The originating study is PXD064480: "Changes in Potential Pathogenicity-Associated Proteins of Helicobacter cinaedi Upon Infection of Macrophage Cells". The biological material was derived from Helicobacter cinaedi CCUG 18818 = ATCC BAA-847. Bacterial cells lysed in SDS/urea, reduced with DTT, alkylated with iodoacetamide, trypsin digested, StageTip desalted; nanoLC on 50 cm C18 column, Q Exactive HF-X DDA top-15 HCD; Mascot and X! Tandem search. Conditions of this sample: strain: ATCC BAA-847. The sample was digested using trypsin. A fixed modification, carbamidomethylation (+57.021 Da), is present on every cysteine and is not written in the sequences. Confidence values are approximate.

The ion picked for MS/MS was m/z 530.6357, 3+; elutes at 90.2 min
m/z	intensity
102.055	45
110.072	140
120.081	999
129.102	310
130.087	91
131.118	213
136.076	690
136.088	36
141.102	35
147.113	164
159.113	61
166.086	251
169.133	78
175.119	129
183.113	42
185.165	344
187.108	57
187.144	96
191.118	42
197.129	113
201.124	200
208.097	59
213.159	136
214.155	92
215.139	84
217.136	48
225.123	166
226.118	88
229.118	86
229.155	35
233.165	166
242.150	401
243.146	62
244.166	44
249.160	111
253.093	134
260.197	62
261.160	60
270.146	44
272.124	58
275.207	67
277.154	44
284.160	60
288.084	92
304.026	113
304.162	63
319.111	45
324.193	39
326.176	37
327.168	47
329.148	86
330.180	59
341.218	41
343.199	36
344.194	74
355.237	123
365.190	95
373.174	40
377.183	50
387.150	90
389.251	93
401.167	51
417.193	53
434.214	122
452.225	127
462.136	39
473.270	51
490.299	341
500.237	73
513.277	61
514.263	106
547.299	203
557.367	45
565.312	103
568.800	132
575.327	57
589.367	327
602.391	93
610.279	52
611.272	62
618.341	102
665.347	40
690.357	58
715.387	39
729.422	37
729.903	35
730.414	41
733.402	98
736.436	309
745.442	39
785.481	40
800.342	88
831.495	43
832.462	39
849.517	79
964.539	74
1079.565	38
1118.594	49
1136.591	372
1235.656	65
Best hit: IQLVGDDLFVTNKK, very strong, 99%
Elemental formula: C72H120N18O22 | Explained intensity: 44% | Taxon: Helicobacter cinaedi | Precursor neutral mass: 1588.885 Da
Annotation:
imm(F): 120.081
y1-H2O: 129.102
y1-NH3: 130.087
y1: 147.113
a2: 214.155
b2-NH3: 225.123
b2: 242.150
internal VGD: 272.124
y2: 275.207
internal GDD: 288.084
internal QLV: 341.218
internal TNK: 344.194
b3: 355.237
internal VGDD: 387.150
y3: 389.251
internal GDDL: 401.167
y4-NH3: 473.270
y4: 490.299
y10^2: 568.800
y5: 589.367
y11^2: 618.341
y13-H2O^2: 729.903
y6: 736.436
y7-H2O: 831.495
y7: 849.517
y8: 964.539
y9: 1079.565
y10-H2O: 1118.594
y10: 1136.591
y11: 1235.656